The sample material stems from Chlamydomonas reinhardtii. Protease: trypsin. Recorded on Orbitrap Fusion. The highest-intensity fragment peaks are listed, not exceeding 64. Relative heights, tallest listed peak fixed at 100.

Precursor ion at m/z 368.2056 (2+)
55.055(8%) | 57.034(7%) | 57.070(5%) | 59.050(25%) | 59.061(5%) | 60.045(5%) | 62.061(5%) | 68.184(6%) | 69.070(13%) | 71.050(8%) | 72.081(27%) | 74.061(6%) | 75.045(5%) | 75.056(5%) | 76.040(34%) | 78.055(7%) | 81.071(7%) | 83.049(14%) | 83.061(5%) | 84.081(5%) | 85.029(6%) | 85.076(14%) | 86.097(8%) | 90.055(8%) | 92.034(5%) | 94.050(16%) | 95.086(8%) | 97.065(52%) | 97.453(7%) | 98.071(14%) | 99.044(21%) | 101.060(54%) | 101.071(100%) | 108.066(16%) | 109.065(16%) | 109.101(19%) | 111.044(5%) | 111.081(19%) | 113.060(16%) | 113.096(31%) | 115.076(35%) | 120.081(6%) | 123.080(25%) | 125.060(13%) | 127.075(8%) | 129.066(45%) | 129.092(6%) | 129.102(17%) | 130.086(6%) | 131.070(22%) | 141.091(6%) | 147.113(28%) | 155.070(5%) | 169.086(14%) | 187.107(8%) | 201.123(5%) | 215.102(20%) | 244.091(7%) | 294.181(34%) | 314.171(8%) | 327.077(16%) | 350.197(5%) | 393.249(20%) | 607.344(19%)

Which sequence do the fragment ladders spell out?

The neutral mass calculated from the precursor m/z 368.2056 and charge 2+ is 734.397 Da.

In the y series, reading runs from the C-terminus and begins at water plus a proton (19.018):
y1 147.113: +128.095 = K
y2 294.181: +147.068 = F
y3 393.249: +99.068 = V
y5 607.344: +214.095 = a gap consistent with D + V
Whole peptide (MH+) minus the last y ion: 128.06 = a gap consistent with Q, or A + G

Start at 1.007 (a proton) and follow the b series from the N-terminus:
b 129.066: +128.059 = a gap consistent with Q, or A + G
b 244.091: +115.025 = D

b 244.091 plus y 393.249 differs from the neutral mass plus two protons by 99.07 = V

These steps get as far as {128.059}DVVFK, leaving the gaps open.

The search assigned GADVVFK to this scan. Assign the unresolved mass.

GA accounts for the 128.059 gap (calc. 128.059).
Whole peptide: calculated 734.396 Da, measured 734.397.

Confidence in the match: 98%
Peaks accounted for:
- 147.113: y(1)
- 294.181: y(2)
- 393.249: y(3)
- 607.344: y(5)
- 129.066: b(2)
- 244.091: b(3)
- 129.102: y(1)-H2O
- 130.086: y(1)-NH3
- 101.071: a(2)
- 314.171: internal DVV
- 72.081: immonium V
- 84.081: immonium K-NH3
- 120.081: immonium F